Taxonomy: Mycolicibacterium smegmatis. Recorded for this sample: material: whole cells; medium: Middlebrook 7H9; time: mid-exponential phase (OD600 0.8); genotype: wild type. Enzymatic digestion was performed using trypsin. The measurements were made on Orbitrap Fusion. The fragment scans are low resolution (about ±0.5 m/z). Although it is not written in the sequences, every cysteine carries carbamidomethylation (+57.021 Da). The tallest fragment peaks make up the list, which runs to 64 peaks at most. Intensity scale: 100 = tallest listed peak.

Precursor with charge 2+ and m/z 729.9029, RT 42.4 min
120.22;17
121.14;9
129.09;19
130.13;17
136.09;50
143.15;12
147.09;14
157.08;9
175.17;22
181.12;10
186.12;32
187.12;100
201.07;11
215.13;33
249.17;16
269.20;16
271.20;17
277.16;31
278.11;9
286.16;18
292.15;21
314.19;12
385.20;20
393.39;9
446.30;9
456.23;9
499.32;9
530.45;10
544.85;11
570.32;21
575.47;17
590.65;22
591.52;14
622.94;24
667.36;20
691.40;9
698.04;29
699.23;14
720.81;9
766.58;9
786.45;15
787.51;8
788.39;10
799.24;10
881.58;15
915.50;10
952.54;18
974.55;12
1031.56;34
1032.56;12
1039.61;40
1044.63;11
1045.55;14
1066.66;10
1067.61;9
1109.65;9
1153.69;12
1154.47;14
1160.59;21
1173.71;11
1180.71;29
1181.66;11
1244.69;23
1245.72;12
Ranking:
  TIAEEIGRPVM[Oxidation]VK, 0.99
Elemental formula: C63H111N17O20S | Theoretical neutral mass: 1457.7912 Da | Intensity explained: 27% | Bond coverage: 6 of 12 | Order not fixed by the main ion series: T1-I2, I6-V10, M11-V12
Annotation: 187.12 is a2 | 215.13 is b2 | 622.94 is y11++ | 1244.69 is y11 | 129.09 is y1-H2O | 286.16 is b3 | 147.09 is y1 | 1245.72 is y11 isotope | 1173.71 is y10 | 1044.63 is y9 | 1066.66 is b10 | 915.50 is y8 | 393.39 is y3 | 720.81 is parent-H2O++